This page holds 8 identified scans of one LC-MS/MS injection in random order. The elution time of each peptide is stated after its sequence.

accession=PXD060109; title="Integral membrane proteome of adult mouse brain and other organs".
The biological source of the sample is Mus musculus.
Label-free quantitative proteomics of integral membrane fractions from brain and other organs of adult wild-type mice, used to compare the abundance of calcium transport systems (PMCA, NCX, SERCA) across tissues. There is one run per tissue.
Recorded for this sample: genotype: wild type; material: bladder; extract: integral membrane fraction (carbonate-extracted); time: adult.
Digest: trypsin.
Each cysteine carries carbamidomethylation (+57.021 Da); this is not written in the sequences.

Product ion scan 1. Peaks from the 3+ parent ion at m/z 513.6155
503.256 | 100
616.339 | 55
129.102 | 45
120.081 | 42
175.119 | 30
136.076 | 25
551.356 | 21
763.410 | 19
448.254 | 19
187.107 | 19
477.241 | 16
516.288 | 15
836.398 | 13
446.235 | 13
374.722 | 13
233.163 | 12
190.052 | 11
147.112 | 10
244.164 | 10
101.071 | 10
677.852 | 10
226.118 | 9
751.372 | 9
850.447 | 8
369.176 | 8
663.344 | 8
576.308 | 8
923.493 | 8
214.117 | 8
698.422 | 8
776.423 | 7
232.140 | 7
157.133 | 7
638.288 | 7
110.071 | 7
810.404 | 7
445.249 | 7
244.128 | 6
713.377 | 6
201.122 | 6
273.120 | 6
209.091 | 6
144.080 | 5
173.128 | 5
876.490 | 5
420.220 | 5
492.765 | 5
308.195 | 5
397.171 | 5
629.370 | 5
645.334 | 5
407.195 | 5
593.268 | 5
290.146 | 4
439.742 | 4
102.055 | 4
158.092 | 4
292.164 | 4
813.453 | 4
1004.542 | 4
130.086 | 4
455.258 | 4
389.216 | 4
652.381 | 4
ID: DKYKQIFLGGVDR
ID confidence: secure
Peak annotations: 175.119 [y1 +R], 290.146 [y2 +D], 389.216 [y3 +V], 446.235 [y4 +G], 503.256 [y5 +G], 616.339 [y6 +L], 763.410 [y7 +F], 876.490 [y8 +I], 1004.542 [y9 +Q], 244.128 [b2 +DK], 407.195 [b3 +Y], 663.344 [b5 +KQ], 776.423 [b6 +I], 923.493 [b7 +F], 158.092 [y1-NH3], 273.120 [y2-NH3], 226.118 [b2-H2O], 645.334 [b5-H2O], 214.117 [int(GGV)], 292.164 [int(KY)], 420.220 [int(YKQ)], 101.071 [immonium Q], 120.081 [immonium F], 136.076 [immonium Y]
tR = 75.7 min

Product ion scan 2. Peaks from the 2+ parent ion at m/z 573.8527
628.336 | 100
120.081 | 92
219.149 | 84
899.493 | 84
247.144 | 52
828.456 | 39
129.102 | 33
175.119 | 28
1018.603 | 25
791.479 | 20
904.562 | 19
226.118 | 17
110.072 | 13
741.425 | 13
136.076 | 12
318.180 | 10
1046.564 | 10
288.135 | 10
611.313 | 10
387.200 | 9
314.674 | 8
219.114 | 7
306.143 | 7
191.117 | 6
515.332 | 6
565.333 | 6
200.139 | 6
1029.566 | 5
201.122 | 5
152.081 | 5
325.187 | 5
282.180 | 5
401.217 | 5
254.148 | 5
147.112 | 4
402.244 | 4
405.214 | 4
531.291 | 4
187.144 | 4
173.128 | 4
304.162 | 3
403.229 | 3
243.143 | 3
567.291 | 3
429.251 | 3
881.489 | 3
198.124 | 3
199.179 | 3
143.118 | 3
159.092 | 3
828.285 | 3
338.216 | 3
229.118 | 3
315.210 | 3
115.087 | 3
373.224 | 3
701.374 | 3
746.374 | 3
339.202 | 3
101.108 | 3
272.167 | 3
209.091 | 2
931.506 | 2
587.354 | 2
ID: KNLYLLLNR
ID confidence: secure
Peak annotations: 175.119 [y1 +R], 402.244 [y3 +LN], 515.332 [y4 +L], 791.479 [y6 +YL], 904.562 [y7 +L], 1018.603 [y8 +N], 243.143 [b2 +KN], 226.118 [b2-NH3], 338.216 [b3-H2O], 339.202 [b3-NH3], 101.108 [a1], 136.076 [immonium Y]
Looks chimeric with: VFASLPQVER (2+), giving 247.144 [b2], 304.162 [y2], 318.180 [b3], 403.229 [y3], 405.214 [b4], 531.291 [y4], 741.425 [y6], 828.456 [y7], 899.493 [y8], 1046.564 [y9]
tR = 83.0 min

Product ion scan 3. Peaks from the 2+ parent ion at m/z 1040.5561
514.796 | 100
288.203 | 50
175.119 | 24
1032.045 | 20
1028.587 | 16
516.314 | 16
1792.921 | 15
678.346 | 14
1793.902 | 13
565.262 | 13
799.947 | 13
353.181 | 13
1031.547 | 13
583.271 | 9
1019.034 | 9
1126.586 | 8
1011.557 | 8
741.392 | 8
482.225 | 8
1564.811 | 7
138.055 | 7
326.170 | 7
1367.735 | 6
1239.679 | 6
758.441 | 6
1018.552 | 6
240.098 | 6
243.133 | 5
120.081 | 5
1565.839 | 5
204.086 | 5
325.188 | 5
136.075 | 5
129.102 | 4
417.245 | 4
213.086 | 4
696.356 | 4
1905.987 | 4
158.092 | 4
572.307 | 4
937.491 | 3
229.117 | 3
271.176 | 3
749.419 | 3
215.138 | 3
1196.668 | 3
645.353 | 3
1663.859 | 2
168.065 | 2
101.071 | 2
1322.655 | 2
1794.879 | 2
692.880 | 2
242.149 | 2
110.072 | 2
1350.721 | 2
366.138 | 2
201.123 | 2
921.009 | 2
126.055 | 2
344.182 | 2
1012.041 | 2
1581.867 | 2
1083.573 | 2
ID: (pyro)-QQLETLQLDGGRLEVELR
ID confidence: secure
Peak annotations: 175.119 [y1 +R], 288.203 [y2 +L], 417.245 [y3 +E], 516.314 [y4 +V], 645.353 [y5 +E], 758.441 [y6 +L], 1028.587 [y9 +GGR], 514.796 [y9²⁺], 572.307 [y10²⁺ +D], 692.880 [y12²⁺ +QL], 749.419 [y13²⁺ +L], 799.947 [y14²⁺ +T], 921.009 [y16²⁺ +LE], 240.098 [b2 +(pyro)-QQ], 353.181 [b3 +L], 482.225 [b4 +E], 583.271 [b5 +T], 696.356 [b6 +L], 937.491 [b8 +QL], 1322.655 [b12], 1663.859 [b15 +LEV], 1792.921 [b16 +E], 1905.987 [b17 +L], 158.092 [y1-NH3], 271.176 [y2-NH3], 1011.557 [y9-NH3], 1126.586 [y10-NH3], 1239.679 [y11-NH3], 1367.735 [y12-NH3], 1581.867 [y14-NH3], 565.262 [b5-H2O], 678.346 [b6-H2O], 325.188 [a3], 1031.547 [p-H2O²⁺], 1032.045 [p-NH3²⁺], 201.123 [int(LD-CO)], 215.138 [int(TL)], 229.117 [int(LD)], 242.149 [int(QL)], 243.133 [int(LE)], 326.170 [int(LET-H2O)], 344.182 [int(LET)], 101.071 [immonium Q]
tR = 125.8 min

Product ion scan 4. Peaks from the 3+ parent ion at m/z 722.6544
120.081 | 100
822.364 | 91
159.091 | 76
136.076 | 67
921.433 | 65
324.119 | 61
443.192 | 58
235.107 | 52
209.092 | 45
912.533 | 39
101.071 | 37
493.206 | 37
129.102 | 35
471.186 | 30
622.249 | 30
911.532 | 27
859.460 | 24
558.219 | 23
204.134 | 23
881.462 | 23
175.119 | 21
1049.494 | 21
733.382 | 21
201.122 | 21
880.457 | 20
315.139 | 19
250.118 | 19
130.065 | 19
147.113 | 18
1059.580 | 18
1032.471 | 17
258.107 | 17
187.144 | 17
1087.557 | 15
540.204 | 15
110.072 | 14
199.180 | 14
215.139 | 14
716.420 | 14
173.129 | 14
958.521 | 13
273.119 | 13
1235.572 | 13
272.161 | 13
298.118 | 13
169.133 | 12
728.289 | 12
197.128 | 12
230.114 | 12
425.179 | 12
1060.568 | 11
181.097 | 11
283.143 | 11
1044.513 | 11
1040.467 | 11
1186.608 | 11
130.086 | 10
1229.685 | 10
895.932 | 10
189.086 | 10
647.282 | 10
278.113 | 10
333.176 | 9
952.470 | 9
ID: (pyro)-QPDFSTSGQWQVVTECEGK
ID confidence: secure
Peak annotations: 147.113 [y1 +K], 204.134 [y2 +G], 333.176 [y3 +E], 493.206 [y4 +C], 622.249 [y5 +E], 822.364 [y7 +VT], 921.433 [y8 +V], 1049.494 [y9 +Q], 1235.572 [y10 +W], 209.092 [b2 +(pyro)-QP], 324.119 [b3 +D], 471.186 [b4 +F], 558.219 [b5 +S], 129.102 [y1-H2O], 130.086 [y1-NH3], 1032.471 [y9-NH3], 540.204 [b5-H2O], 728.289 [b7-H2O], 181.097 [a2], 443.192 [a4], 173.129 [int(VT-CO)], 189.086 [int(ST)], 201.122 [int(VT)], 235.107 [int(FS)], 273.119 [int(SGQ)], 101.071 [immonium Q], 120.081 [immonium F], 159.091 [immonium W]
Looks chimeric with: TLGLTVSLIQDAGR (2+), giving 175.119 [y1], 215.139 [b2], 272.161 [b3], 859.460 [y8], 1059.580 [y10], 1229.685 [y12]
tR = 113.3 min

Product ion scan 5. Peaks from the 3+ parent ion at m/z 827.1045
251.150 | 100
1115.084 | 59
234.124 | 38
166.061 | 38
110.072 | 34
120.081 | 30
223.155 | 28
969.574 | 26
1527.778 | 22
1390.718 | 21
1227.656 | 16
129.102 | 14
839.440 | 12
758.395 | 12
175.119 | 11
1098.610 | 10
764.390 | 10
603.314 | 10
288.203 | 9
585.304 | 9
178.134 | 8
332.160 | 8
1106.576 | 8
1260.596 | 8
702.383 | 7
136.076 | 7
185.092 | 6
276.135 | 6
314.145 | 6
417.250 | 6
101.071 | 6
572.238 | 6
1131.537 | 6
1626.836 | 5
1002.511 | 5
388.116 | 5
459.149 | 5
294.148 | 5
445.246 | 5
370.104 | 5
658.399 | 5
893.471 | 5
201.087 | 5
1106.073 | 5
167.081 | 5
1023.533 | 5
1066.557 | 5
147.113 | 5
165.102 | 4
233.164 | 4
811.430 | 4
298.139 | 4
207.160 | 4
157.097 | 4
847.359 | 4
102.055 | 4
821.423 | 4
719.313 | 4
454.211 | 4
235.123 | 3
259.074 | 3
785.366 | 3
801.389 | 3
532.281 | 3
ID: LHPSFLSAVHYEEPTIQIELR
ID confidence: secure
Peak annotations: 175.119 [y1 +R], 288.203 [y2 +L], 417.250 [y3 +E], 658.399 [y5 +QI], 969.574 [y8 +PTI], 1098.610 [y9 +E], 1227.656 [y10 +E], 1390.718 [y11 +Y], 1527.778 [y12 +H], 764.390 [y12²⁺], 1626.836 [y13 +V], 1066.557 [y18²⁺], 1115.084 [y19²⁺ +P], 251.150 [b2 +LH], 1106.073 [y19-H2O²⁺], 1106.576 [y19-NH3²⁺], 1023.533 [b18-NH3²⁺], 223.155 [a2], 821.423 [p-NH3³⁺], 157.097 [int(PS-CO)], 167.081 [int(PS-H2O)], 185.092 [int(PS)], 332.160 [int(PSF)], 445.246 [int(PSFL)], 603.314 [int(PSFLSA)], 101.071 [immonium Q], 102.055 [immonium E], 110.072 [immonium H], 120.081 [immonium F], 136.076 [immonium Y]
tR = 118.6 min

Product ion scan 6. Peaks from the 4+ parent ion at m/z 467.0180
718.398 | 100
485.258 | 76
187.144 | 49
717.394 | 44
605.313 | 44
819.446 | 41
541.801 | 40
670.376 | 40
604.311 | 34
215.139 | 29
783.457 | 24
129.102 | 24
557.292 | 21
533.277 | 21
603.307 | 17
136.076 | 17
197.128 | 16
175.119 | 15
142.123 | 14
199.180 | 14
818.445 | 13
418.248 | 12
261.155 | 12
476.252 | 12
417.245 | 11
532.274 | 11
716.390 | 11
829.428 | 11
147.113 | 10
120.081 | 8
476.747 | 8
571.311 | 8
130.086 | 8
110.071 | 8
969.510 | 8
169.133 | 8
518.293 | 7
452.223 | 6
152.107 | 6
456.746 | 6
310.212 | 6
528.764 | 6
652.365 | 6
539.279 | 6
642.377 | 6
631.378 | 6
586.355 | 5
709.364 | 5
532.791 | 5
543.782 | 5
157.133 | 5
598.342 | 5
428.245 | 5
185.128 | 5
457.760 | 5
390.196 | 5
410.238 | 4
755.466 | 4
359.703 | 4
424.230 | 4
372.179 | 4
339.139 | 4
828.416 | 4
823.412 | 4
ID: KGLEELLIGGSHLKENK
ID confidence: secure
Peak annotations: 147.113 [y1 +K], 261.155 [y2 +N], 390.196 [y3 +E], 518.293 [y4 +K], 631.378 [y5 +L], 456.746 [y8²⁺ +GSH], 969.510 [y9 +G], 485.258 [y9²⁺], 541.801 [y10²⁺ +I], 598.342 [y11²⁺ +L], 428.245 [b4], 557.292 [b5 +E], 670.376 [b6 +L], 783.457 [b7 +L], 129.102 [y1-H2O], 130.086 [y1-NH3], 476.252 [y9-H2O²⁺], 476.747 [y9-NH3²⁺], 532.791 [y10-H2O²⁺], 410.238 [b4-H2O], 539.279 [b5-H2O], 652.365 [b6-H2O], 642.377 [a6], 755.466 [a7], 339.139 [int(GGSH)], 110.071 [immonium H]
tR = 86.6 min

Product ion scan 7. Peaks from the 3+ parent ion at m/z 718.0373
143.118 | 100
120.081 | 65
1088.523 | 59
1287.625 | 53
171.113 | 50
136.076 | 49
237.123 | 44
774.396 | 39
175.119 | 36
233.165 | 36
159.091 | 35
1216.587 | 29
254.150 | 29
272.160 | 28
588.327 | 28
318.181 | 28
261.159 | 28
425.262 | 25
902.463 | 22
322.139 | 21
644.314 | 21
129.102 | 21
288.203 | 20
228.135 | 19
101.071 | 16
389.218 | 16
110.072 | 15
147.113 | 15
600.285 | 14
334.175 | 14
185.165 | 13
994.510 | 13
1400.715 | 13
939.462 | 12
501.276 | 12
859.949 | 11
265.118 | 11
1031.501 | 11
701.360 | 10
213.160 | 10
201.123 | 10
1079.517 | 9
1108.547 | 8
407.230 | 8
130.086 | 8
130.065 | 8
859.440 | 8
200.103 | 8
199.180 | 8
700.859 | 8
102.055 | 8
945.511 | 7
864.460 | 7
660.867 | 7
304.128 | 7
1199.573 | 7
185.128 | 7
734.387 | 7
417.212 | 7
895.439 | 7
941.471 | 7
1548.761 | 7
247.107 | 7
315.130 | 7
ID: GLTYGIFIAQGEQWYHLR
ID confidence: secure
Peak annotations: 175.119 [y1 +R], 288.203 [y2 +L], 425.262 [y3 +H], 588.327 [y4 +Y], 774.396 [y5 +W], 902.463 [y6 +Q], 1031.501 [y7 +E], 1088.523 [y8 +G], 1216.587 [y9 +Q], 1287.625 [y10 +A], 644.314 [y10²⁺], 1400.715 [y11 +I], 700.859 [y11²⁺], 859.440 [y14²⁺ +GIF], 171.113 [b2 +GL], 272.160 [b3 +T], 1199.573 [y9-NH3], 600.285 [y9-NH3²⁺], 254.150 [b3-H2O], 417.212 [b4-H2O], 734.387 [b7-H2O], 143.118 [a2], 185.128 [int(IA)], 200.103 [int(AQ)], 233.165 [int(IF-CO)], 237.123 [int(TY-CO)], 247.107 [int(TY-H2O)], 261.159 [int(IF)], 265.118 [int(TY)], 304.128 [int(TYG-H2O)], 315.130 [int(QGE)], 318.181 [int(GIF)], 322.139 [int(TYG)], 334.175 [int(YGI)], 101.071 [immonium Q], 102.055 [immonium E], 110.072 [immonium H], 120.081 [immonium F], 136.076 [immonium Y], 159.091 [immonium W], 701.360 [y11²⁺ iso1], 859.949 [y14²⁺ iso1]
tR = 132.9 min

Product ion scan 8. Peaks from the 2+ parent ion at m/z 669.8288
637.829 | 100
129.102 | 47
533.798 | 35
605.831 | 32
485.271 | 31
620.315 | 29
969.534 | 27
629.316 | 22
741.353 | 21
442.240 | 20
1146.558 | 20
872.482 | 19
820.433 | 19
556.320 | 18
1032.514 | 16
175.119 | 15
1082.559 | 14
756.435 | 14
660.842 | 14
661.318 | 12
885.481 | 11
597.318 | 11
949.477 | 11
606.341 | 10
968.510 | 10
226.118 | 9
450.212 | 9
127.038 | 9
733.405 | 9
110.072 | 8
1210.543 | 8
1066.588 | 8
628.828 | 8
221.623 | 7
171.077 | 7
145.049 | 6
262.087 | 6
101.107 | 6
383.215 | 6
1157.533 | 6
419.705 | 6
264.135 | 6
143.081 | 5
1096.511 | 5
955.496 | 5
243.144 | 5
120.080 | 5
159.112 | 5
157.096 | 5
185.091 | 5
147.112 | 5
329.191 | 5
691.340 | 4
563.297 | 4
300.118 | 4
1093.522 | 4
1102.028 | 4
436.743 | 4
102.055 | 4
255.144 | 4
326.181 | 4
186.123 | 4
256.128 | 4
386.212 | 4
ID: KNM(ox)ESIGLGM(ox)AR
ID confidence: secure
Peak annotations: 175.119 [y1 +R], 450.212 [y4 +GM(ox)A], 563.297 [y5 +L], 620.315 [y6 +G], 733.405 [y7 +I], 820.433 [y8 +S], 949.477 [y9 +E], 1096.511 [y10 +M(ox)], 1210.543 [y11 +N], 243.144 [b2 +KN], 329.191 [y3-CH4SO], 386.212 [y4-CH4SO], 556.320 [y6-CH4SO], 756.435 [y8-CH4SO], 885.481 [y9-CH4SO], 1032.514 [y10-CH4SO], 1146.558 [y11-CH4SO], 226.118 [b2-NH3], 326.181 [b3-CH4SO], 101.107 [a1], 637.829 [p-CH4SO²⁺], 661.318 [p-NH3²⁺], 102.055 [immonium E]
tR = 42.2 min